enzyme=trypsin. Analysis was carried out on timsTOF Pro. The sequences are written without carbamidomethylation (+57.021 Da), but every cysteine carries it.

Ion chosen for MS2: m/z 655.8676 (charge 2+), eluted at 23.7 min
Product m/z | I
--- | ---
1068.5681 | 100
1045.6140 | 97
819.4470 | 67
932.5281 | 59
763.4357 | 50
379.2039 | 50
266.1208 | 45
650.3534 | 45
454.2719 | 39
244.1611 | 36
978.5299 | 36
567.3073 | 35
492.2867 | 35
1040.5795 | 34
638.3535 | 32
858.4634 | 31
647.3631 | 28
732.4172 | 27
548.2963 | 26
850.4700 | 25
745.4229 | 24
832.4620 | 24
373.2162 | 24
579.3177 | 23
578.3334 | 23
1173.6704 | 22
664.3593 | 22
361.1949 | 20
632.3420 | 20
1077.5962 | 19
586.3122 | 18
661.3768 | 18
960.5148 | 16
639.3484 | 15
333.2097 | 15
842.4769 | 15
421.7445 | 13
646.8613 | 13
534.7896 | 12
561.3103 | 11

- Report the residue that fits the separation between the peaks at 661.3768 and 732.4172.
  For a gap of 71.0404, the match is alanine (A), with residue mass 71.0371.

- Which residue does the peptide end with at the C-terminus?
  Residue: lysine (K).

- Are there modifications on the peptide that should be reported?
  No, nothing to report.

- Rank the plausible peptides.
  HQILSALSQVSK (prob. 99%)

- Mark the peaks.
  266.1208 b2; 333.2097 y3; 361.1949 b3-H2O; 373.2162 b7-H2O^2+; 379.2039 b3; 492.2867 b4; 548.2963 y5; 561.3103 b5-H2O; 578.3334 y11-H2O^2+; 579.3177 b5; 632.3420 b6-H2O; 646.8613 parent-H2O^2+; 650.3534 b6; 661.3768 y6; 732.4172 y7; 745.4229 b7-H2O; 763.4357 b7; 819.4470 y8; 832.4620 b8-H2O; 850.4700 b8; 932.5281 y9; 960.5148 b9-H2O; 978.5299 b9; 1045.6140 y10; 1077.5962 b10; 1173.6704 y11

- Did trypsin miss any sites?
  Count: 0.

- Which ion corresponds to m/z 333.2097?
  The ion y3 accounts for m/z 333.2097: the last 3 residues (VSK), charge 1+.

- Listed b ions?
  b2, b3, b4, b5, b6, b7, b8, b9 and b10.